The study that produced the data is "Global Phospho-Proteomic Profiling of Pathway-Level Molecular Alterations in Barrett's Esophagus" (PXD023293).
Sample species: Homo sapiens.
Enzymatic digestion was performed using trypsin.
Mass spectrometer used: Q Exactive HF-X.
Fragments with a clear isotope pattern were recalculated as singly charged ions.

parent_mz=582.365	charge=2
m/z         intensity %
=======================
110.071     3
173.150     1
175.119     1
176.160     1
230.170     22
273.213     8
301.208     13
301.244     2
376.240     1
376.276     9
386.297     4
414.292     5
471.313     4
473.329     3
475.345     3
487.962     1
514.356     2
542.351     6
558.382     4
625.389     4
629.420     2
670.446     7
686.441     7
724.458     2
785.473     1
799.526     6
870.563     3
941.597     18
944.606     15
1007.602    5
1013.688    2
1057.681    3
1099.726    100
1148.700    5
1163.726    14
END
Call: (+229.16)-ALGAM(+15.99)VK(+229.16)
Confidence: very strong, 99%
PTMs: a TMT 6/10/11-plex tag on the N-terminus, oxidation on M5 and a TMT 6/10/11-plex tag on K7
Formula: C46[13C]8H96N10[15N]2O13S
Calculated monoisotopic mass: 1162.7150 Da
Explained intensity: 40%
Backbone bonds with an ion: 6 of 6
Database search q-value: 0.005
Source protein: Stalled ribosome sensor GCN1 (GCN1, Q92616)
Residues: 1680-1686
Protein's organism: Homo sapiens
Order not shown by the fragments: none
What each peak is: whole tag at 230.17, a1 at 273.21, b1 at 301.21, y1 at 376.28, a2 at 386.30, b2 at 414.29, b3 at 471.31, y2 at 475.35, a4 at 514.36, b4 at 542.35, y3-CH4SO at 558.38, b5-CH4SO at 625.39, y4-CH4SO at 629.42, y5-CH4SO at 686.44, b6-CH4SO at 724.46, y6-CH4SO at 799.53, p at 1163.73